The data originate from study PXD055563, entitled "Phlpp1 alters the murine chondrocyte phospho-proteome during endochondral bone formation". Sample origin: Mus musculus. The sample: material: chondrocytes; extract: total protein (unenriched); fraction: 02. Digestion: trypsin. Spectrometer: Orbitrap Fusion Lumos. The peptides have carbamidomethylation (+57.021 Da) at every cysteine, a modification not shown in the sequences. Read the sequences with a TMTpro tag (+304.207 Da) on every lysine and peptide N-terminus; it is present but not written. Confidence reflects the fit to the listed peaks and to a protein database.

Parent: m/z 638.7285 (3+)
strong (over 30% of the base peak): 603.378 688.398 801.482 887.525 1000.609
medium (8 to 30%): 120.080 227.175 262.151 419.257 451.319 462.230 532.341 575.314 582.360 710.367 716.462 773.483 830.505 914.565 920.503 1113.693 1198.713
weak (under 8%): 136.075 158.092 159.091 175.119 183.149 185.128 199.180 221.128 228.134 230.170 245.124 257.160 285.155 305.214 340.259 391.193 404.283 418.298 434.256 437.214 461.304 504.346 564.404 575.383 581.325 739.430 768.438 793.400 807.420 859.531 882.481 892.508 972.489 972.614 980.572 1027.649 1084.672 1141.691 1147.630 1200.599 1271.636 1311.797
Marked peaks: 887.525 -> b7, 603.378 -> b3, 801.482 -> y7, 688.398 -> y6, 1000.609 -> b8, 575.314 -> y5, 914.565 -> y8, 532.341 -> b2, 716.462 -> b4, 462.230 -> y4, 830.505 -> b6, 773.483 -> b5, 262.151 -> y2, 1198.713 -> y12, 419.257 -> b1, 1113.693 -> b9, 227.175 -> internal-LL, 175.119 -> y1, 391.193 -> y3, 199.180 -> internal-LL-CO, 972.614 -> a8, 305.214 -> intact tag, 1141.691 -> y11, 285.155 -> internal-LGGG, 228.134 -> internal-LGG, 245.124 -> y2-NH3, 1084.672 -> y10, 504.346 -> a2, 575.383 -> a3, 1311.797 -> y13, 340.259 -> internal-LLL, 1027.649 -> y9, 158.092 -> y1-NH3, 859.531 -> a7, 185.128 -> internal-LA
Proposed peptides: {"NLALGGGLLLLLAESR": "near certain"}
PTMs: only the fixed ones
Chemical formula: C80[13C]7H153N21[15N]2O24
Explained intensity: 78%
Cleavages seen: 15 of 15
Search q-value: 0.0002
Protein: Surfeit locus protein 4 (Surf4, Q64310)
Measured neutral mass: 1913.164 Da
Residues the ladder does not order: none